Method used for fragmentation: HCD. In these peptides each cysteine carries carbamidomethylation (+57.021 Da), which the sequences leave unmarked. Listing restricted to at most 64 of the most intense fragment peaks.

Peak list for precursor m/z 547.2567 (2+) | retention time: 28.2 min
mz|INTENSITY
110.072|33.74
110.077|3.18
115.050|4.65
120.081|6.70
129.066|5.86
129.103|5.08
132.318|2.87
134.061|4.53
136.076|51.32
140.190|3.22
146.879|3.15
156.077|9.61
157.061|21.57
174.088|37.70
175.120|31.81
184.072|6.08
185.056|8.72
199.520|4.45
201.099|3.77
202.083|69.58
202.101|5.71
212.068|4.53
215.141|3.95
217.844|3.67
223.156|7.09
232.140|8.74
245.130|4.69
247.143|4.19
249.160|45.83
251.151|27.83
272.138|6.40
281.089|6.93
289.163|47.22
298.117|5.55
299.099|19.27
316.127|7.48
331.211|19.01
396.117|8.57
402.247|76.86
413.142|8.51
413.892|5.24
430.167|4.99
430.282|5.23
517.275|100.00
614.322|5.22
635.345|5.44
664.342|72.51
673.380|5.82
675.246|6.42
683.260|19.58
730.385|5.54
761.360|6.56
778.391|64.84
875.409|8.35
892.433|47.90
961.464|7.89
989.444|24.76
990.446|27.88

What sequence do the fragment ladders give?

The 2+ precursor at m/z 547.2567 corresponds to a neutral mass of 1092.499 Da.

Here is the y series, read from the C-terminus and starting from water plus a proton (19.018):
y1 175.120: +156.102 = R
y2 289.163: +114.043 = N
y3 402.247: +113.084 = L/I
y4 517.275: +115.028 = D
y5 664.342: +147.067 = F
y6 778.391: +114.049 = N
y7 892.433: +114.042 = N
Step from the last y ion to MH+: 201.07 = a gap that could be N + S

b ladder, starting at 1.007 for a proton, read from the N-terminus:
b2 202.083: +201.076 = a gap that could be N + S
b3 316.127: +114.044 = N
b4 430.167: +114.040 = N

Reading, N- to C-terminus: [gap 201.076]NNFDLNR (unresolved stretches are given as masses). Leu and Ile weigh the same, so both are written L.

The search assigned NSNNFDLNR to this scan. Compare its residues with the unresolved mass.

NS weighs 201.075, for the gap of 201.076.
Total: 1092.495 Da calculated, 1092.499 Da from the precursor.

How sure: near certain
Fragment annotation: y1+ = 175.120 | y2+ = 289.163 | y3+ = 402.247 | y4+ = 517.275 | y5+ = 664.342 | y6+ = 778.391 | y7+ = 892.433 | b2+ = 202.083 | b3+ = 316.127 | b4+ = 430.167 | y2-NH3+ = 272.138 | y6-NH3+ = 761.360 | y7-NH3+ = 875.409 | b2-H2O+ = 184.072 | b2-NH3+ = 185.056 | b3-H2O+ = 298.117 | b3-NH3+ = 299.099 | b4-NH3+ = 413.142 | b6-NH3+ = 675.246 | a2+ = 174.088 | imm. F = 120.081